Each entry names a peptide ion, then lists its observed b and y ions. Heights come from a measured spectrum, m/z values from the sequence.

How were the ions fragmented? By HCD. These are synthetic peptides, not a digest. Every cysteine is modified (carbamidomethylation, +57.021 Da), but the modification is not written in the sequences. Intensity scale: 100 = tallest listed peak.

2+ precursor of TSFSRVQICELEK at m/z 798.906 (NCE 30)
1) 147.113:69 = y1
2) 276.155:34 = y2
3) 389.239:40 = y3
4) 540.269:22 = b9^2+
5) 604.790:32 = b10^2+
6) 806.416:47 = b7
7) 919.500:40 = b8
8) 1208.573:100 = b10
9) 1321.657:22 = b11
10) 1450.699:50 = b12

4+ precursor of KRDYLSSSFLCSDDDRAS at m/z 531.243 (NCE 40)
1) 106.050:76 = y1
2) 333.188:47 = y3
3) 425.725:15 = b7^2+
4) 448.215:73 = y4
5) 469.241:27 = b8^2+
6) 542.775:27 = b9^2+
7) 563.242:77 = y5
8) 599.317:18 = b10^2+
9) 676.378:31 = b5
10) 678.269:47 = y6
11) 763.410:14 = b6
12) 765.301:100 = y7
13) 925.332:27 = y8
14) 1084.542:16 = b9

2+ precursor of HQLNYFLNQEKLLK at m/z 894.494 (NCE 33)
1) 147.113:12 = y1
2) 260.197:15 = y2
3) 266.125:100 = b2
4) 373.281:19 = y3
5) 379.209:19 = b3
6) 493.252:20 = b4
7) 501.376:17 = y4
8) 630.419:10 = y5
9) 656.315:18 = b5
10) 764.899:34 = b12^2+
11) 803.383:27 = b6
12) 821.441:8 = b13^2+
13) 872.520:17 = y7
14) 916.468:25 = b7
15) 985.604:9 = y8
16) 1030.510:14 = b8
17) 1132.672:16 = y9
18) 1158.569:12 = b9
19) 1295.736:15 = y10
20) 1409.779:22 = y11
21) 1522.863:37 = y12
22) 1650.921:5 = y13

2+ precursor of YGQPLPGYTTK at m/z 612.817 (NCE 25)
1) 147.113:1 = y1
2) 221.092:9 = b2
3) 248.160:1 = y2
4) 333.676:3 = y6^2+
5) 349.151:38 = b3
6) 349.208:2 = y3
7) 390.219:1 = y7^2+
8) 438.745:7 = y8^2+
9) 446.203:1 = b4
10) 502.774:3 = y9^2+
11) 512.271:1 = y4
12) 531.285:1 = y10^2+
13) 559.287:6 = b5
14) 569.293:2 = y5
15) 656.340:1 = b6
16) 666.346:36 = y6
17) 713.362:1 = b7
18) 779.430:4 = y7
19) 876.483:100 = y8
20) 977.473:1 = b9
21) 1004.541:1 = y9
22) 1061.563:3 = y10
23) 1078.520:1 = b10

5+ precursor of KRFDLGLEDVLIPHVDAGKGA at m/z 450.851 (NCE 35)
1) 147.076:6 = y2
2) 274.153:1 = b4^2+
3) 275.171:4 = y3
4) 285.203:1 = b2
5) 330.695:2 = b5^2+
6) 332.193:3 = y4
7) 359.206:5 = b6^2+
8) 377.696:38 = y8^2+
9) 403.230:7 = y5
10) 415.748:19 = b7^2+
11) 426.222:100 = y9^2+
12) 432.272:1 = b3
13) 474.253:1 = y14^3+
14) 480.269:11 = b8^2+
15) 482.764:12 = y10^2+
16) 518.257:11 = y6
17) 537.783:67 = b9^2+
18) 539.306:6 = y11^2+
19) 547.299:9 = b4
20) 587.317:7 = b10^2+
21) 617.325:15 = y7
22) 643.859:2 = b11^2+
23) 646.354:1 = y13^2+
24) 660.383:6 = b5
25) 717.404:15 = b6
26) 754.384:6 = y8
27) 830.488:5 = b7
28) 851.437:11 = y9
29) 959.531:1 = b8
30) 1074.558:4 = b9
31) 1173.626:1 = b10

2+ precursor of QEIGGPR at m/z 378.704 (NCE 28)
1) 175.119:32 = y1
2) 250.153:8 = y5^2+
3) 258.108:6 = b2
4) 329.193:17 = y3
5) 386.215:100 = y4
6) 499.299:50 = y5
7) 628.341:6 = y6

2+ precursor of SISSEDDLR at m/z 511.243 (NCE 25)
1) 175.119:1 = y1
2) 201.123:37 = b2
3) 288.155:4 = b3
4) 288.203:7 = y2
5) 367.669:1 = y6^2+
6) 403.230:1 = y3
7) 411.185:4 = y7^2+
8) 467.727:1 = y8^2+
9) 518.257:5 = y4
10) 647.299:6 = y5
11) 734.332:13 = y6
12) 821.364:100 = y7

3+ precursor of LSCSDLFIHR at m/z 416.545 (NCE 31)
1) 156.593:1 = y2^2+
2) 175.119:59 = y1
3) 201.123:22 = b2
4) 213.135:3 = y3^2+
5) 286.669:10 = y4^2+
6) 312.178:84 = y2
7) 343.211:6 = y5^2+
8) 400.724:3 = y6^2+
9) 425.262:88 = y3
10) 444.240:6 = y7^2+
11) 448.186:5 = b4
12) 524.256:22 = y8^2+
13) 563.213:12 = b5
14) 567.772:19 = y9^2+
15) 572.330:100 = y4
16) 676.297:2 = b6
17) 685.414:51 = y5
18) 800.441:54 = y6
19) 887.473:100 = y7